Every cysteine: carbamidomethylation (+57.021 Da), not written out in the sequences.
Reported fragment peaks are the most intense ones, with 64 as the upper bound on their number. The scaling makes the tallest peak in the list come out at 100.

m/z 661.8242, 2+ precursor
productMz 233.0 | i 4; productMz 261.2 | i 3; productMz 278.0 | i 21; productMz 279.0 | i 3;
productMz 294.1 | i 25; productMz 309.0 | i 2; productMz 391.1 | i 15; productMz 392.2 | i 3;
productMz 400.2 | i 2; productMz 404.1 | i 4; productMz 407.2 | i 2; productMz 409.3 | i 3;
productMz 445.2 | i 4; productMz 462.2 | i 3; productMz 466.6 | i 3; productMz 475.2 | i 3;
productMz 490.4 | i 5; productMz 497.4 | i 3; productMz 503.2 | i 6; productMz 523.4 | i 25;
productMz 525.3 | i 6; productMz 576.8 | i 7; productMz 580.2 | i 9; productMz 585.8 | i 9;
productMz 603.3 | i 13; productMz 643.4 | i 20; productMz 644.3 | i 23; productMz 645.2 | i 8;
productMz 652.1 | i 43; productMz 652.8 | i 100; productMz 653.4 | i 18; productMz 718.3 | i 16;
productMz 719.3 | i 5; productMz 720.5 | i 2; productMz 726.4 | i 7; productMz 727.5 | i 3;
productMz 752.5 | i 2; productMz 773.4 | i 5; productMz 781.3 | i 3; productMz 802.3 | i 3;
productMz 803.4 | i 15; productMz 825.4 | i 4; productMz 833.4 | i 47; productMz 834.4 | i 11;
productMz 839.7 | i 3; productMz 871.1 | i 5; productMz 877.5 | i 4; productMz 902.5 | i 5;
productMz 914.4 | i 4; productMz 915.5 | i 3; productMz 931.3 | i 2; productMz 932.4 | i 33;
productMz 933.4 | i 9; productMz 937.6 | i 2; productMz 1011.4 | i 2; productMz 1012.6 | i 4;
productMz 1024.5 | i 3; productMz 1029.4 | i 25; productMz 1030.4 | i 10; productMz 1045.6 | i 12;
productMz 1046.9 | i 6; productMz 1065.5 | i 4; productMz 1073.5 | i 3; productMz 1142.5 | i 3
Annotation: {"y2 +LR(+6.02)": 294.1, "y3 +D": 409.3, "y5 +GH": 603.3, "y6 +D": 718.3, "y7 +D": 833.4, "y8 +V": 932.4, "y9 +L": 1045.6, "y9^2": 523.4, "y10^2 +N": 580.2, "b2 +YN": 278.0, "b3 +L": 391.1, "b9": 1029.4, "b2-17": 261.2, "b9-18": 1011.4, "a4": 462.2, "precursor-18^2": 652.8, "y6 M+1": 719.3, "y7 M+1": 834.4, "y8 M+1": 933.4, "b9 M+1": 1030.4}
Assignment: YNLVDDGHDLR(+6.02) 0.99
PTMs: a heavy SILAC label on R11; Formula: C50[13C]6H85N17O20; Backbone bonds with an ion: 8 of 10; Taxon: Homo sapiens; Precursor neutral mass: 1321.634 Da

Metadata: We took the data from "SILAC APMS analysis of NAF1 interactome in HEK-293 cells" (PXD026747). The sample material stems from Homo sapiens. The sample: strain: Flp-In T-REx 293; material: cells; time: 3 h induction. Enzymatic digestion was performed using trypsin. Recorded on LTQ Orbitrap Elite. Fragments were measured at unit resolution, so match them within 0.5 m/z.